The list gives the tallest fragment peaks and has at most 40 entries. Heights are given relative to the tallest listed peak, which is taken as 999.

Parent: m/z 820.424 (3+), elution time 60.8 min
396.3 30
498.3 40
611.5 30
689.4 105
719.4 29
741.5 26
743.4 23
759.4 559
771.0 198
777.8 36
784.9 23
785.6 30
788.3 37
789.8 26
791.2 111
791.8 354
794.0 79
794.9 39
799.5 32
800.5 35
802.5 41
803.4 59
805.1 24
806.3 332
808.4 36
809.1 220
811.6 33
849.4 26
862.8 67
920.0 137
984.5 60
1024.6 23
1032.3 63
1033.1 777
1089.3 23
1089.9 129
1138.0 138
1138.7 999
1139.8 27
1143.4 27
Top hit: SPPNPENIAPGYSGPLKEIPPER
Confidence: strong
PTMs: none
Calculated mass: 2458.2492 Da
Intensity explained: 33%
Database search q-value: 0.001
Protein match: Myozenin-2 (Myoz2, Q9JJW5)
Precursor neutral mass: 2458.250 Da
Peak identities: y4 (498.3) | y5 (611.5) | y15++ (806.3) | y20++ (1089.9) | y21++ (1138.0) | y21+++ (759.4) | y22+++ (791.8) | b4 (396.3) | b8 (849.4) | b7-NH3 (719.4)

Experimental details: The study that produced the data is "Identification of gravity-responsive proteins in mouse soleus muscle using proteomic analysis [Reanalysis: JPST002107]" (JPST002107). Species sampled: Mus musculus. Sample details: strain: C57BL/6J; material: soleus muscle; treatment: hindlimb unloading. Peptides were generated by digestion with trypsin. Note that the instrument was LTQ Orbitrap Elite. The fragment scans are low resolution (about ±0.5 m/z).